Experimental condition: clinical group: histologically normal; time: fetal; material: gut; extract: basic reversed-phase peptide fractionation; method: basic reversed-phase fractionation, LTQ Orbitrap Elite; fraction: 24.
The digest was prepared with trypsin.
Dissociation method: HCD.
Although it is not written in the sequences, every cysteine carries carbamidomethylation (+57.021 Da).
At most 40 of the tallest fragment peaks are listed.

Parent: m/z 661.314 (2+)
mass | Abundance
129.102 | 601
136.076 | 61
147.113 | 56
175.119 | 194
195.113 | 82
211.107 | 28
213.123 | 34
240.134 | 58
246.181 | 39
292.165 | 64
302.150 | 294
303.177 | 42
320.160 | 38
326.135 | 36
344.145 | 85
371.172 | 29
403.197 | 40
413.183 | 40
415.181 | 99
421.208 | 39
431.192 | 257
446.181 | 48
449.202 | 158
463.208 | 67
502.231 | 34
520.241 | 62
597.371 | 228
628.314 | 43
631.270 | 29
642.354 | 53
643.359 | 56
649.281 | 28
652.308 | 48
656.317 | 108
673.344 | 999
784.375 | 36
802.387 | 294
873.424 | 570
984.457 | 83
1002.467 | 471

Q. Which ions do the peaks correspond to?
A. 175.12 [y1], 303.18 [y2], 463.21 [y3], 673.34 [y5], 802.39 [y6], 873.42 [y7], 1002.47 [y8], 446.18 [y3-NH3], 656.32 [y5-NH3], 784.38 [y6-H2O], 984.46 [y8-H2O], 652.31 [p-H2O^2], 371.17 [int(PLC)], 136.08 [Y immonium]

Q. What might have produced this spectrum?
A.
- YREAEPLCQR, probable